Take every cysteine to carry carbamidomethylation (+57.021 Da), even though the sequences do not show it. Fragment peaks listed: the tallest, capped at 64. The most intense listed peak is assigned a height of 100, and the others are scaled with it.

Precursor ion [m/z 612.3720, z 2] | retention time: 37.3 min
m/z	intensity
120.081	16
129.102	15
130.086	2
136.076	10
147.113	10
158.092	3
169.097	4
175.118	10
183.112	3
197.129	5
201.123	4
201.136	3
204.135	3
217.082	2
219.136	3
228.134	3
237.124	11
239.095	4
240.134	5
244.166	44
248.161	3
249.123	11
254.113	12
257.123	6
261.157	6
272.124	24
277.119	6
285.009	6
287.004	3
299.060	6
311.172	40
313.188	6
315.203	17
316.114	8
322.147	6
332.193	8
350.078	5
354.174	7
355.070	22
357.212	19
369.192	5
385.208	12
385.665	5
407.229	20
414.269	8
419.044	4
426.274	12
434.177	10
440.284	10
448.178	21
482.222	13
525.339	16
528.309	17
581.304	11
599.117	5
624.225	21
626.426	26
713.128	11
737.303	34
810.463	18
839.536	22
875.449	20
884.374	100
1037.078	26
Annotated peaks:
129.102,a1
130.086,y1-NH3
147.113,y1
244.166,y2
254.113,b2-H2O
272.124,b2
313.188,int NVV
315.203,y3
357.212,a3
385.208,b3
414.269,y4
426.274,int INVV
482.222,b4-NH3
626.426,y6
839.536,y8
Best candidate: K(fo)DINVVLVAPK
ID confidence: possible
Other possibilities: (fo)-KDINVVLVAPK [unlikely]
These differ only in where the modification sits.
Protein: Acetohydroxy-acid reductoisomerase (CHLRE_10g434750v5, A8IAT4)
Residues: 198-208
Neutral mass: 1222.729 Da

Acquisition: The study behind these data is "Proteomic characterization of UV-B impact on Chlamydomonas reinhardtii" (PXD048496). Derived from Chlamydomonas reinhardtii. The proteins underwent trypsin digestion. Mass spectrometer: Q Exactive HF.